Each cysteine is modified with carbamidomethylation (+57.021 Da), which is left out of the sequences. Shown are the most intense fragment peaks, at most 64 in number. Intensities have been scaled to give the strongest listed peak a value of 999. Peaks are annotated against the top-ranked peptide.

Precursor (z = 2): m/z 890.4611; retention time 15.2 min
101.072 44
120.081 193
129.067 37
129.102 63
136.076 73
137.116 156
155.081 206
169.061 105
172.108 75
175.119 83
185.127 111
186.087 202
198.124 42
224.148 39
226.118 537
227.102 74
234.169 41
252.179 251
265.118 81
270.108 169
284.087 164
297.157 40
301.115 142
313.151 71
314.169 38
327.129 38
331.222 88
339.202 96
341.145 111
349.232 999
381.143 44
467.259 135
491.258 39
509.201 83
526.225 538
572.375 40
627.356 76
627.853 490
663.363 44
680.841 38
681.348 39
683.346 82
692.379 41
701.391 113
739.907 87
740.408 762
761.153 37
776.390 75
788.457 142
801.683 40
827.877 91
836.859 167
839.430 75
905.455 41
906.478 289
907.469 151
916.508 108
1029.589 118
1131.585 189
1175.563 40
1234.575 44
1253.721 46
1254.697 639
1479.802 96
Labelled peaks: immonium Q (101.072), int. GA (129.067), y1-18 (137.116), int. PG (155.081), b2-17 (169.061), b2 (186.087), int. PQ-28 (198.124), int. SK[+8.0142] (224.148), int. PQ (226.118), y2-18 (234.169), y2 (252.179), int. DPG (270.108), b3-17 (284.087), int. APQ (297.157), b3 (301.115), y3-18 (331.222), int. PQL (339.202), int. QDP (341.145), y3 (349.232), b4-17 (381.143), int. PQLQ (467.259), b6-17 (509.201), b6 (526.225), y5 (572.375), y11^2 (627.853), y14^2 (740.408), y7 (788.457), y8 (916.508), y9 (1029.589), y11 (1254.697), y14 (1479.802)
Sequences that fit:
- GQDPGAPQLQSESK[+8.0142]PPK[+8.0142], firm
Formula: C63[13C]12H122N18[15N]4O27
Theoretical neutral mass: 1778.9134 Da
Precursor error: -3.2 ppm
Bond coverage: 9 of 16
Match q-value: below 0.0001
Organism: Homo sapiens
Precursor neutral mass: 1778.908 Da

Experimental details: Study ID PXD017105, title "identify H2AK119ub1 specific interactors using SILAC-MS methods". Source organism: Homo sapiens. Conditions of this sample: strain: HEK293T; material: nuclear extract pull-down; extract: mononucleosome pull-down, in-gel digest; bait: H2AK119ub1 mononucleosome and unmodified H2A mononucleosome mixed. Peptides were generated by digestion with trypsin. How were the spectra acquired? On Q Exactive, using HCD.